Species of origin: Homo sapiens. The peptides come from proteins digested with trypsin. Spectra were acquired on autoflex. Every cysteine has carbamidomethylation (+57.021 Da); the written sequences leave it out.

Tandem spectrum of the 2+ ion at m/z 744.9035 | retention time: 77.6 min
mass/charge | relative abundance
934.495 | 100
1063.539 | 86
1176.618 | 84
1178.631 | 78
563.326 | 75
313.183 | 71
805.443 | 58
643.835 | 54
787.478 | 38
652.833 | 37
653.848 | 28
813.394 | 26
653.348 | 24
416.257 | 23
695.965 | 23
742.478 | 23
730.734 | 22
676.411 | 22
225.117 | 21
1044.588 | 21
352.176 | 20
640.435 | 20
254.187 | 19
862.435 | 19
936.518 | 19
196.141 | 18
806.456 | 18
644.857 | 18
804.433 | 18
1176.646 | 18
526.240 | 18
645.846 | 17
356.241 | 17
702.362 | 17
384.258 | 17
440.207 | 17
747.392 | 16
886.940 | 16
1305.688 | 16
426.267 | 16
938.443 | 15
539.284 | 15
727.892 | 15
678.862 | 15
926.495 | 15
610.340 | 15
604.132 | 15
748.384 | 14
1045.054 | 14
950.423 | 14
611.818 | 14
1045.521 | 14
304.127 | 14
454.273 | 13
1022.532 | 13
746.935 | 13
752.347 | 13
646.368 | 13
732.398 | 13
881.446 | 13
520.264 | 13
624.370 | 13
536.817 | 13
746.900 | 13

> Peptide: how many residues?
Residues: 12.

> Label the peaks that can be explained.
| m/z | ion |
|---|---|
| 416.26 | y3 +QLR |
| 563.33 | y4 +F |
| 676.41 | y5 +L |
| 805.44 | y6 +E |
| 934.50 | y7 +E |
| 1063.54 | y8 +E |
| 1176.62 | y9 +L |
| 652.83 | y10++ +Q |
| 313.18 | b3 +ALQ |
| 426.27 | b4 +L |
| 813.39 | b7 +EEE |
| 926.50 | b8 +L |
| 1045.52 | y8-H2O |
| 643.84 | y10-H2O++ |

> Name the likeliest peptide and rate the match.
ALQLEEELFQLR
Estimated probability: 99%

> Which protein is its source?
Coiled-coil domain-containing protein 88B (CCDC88B, A6NC98), residues 945 to 956.

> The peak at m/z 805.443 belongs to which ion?
The peak at m/z 805.443 comes from y6, that is, the last 6 residues (ELFQLR), charge 1+.

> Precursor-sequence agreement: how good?
By calculation the m/z is 744.9065, which means an error of -4.0 ppm.

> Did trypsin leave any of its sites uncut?
Zero missed sites.